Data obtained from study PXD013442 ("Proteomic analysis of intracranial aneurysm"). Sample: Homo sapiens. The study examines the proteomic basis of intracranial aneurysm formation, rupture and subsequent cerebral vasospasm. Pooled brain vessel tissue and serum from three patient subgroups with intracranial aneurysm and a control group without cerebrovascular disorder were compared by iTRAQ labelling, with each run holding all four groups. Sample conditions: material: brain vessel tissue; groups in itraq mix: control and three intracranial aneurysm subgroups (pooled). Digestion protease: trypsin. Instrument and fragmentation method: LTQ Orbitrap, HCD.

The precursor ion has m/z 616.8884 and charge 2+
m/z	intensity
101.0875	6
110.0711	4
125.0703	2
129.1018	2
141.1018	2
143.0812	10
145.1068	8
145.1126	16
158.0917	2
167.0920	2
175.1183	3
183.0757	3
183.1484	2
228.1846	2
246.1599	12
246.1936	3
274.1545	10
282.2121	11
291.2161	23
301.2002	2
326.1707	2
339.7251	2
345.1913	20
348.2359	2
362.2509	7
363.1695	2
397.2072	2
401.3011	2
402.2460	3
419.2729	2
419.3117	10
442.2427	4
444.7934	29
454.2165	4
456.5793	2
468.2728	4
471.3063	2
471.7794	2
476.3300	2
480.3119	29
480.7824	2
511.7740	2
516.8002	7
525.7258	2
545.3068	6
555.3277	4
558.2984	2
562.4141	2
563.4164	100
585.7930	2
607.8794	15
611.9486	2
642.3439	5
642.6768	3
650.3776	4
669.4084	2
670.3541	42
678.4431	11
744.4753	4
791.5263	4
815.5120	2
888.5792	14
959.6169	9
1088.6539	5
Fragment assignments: a1 = 246.1599, b1 = 274.1545, y1 = 291.2161, int PID = 326.1707, b2 = 345.1913, int APID = 397.2072, b3 = 442.2427, y5(2+) = 444.7934, y6-H2O(2+) = 471.3063, b6(2+) = 471.7794, y6(2+) = 480.3119, b4 = 555.3277, y2 = 563.4164, precursor-H2O(2+) = 607.8794, b5 = 670.3541, y3 = 678.4431, y4 = 791.5263, y5 = 888.5792, y6 = 959.6169
Call: (+144.10)-EAPIDK(+144.10)K(+144.10)
Certainty: fairly confident, 90%
PTMs: an iTRAQ 4-plex tag on the N-terminus, an iTRAQ 4-plex tag on K6 and an iTRAQ 4-plex tag on K7 | Molecular formula: C47[13C]9H97N12[15N]3O15 | Precursor error: +9.8 ppm | Intensity explained: 66% | Backbone bonds with an ion: 6 of 6 | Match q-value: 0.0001 | Observed mass: 1231.762 Da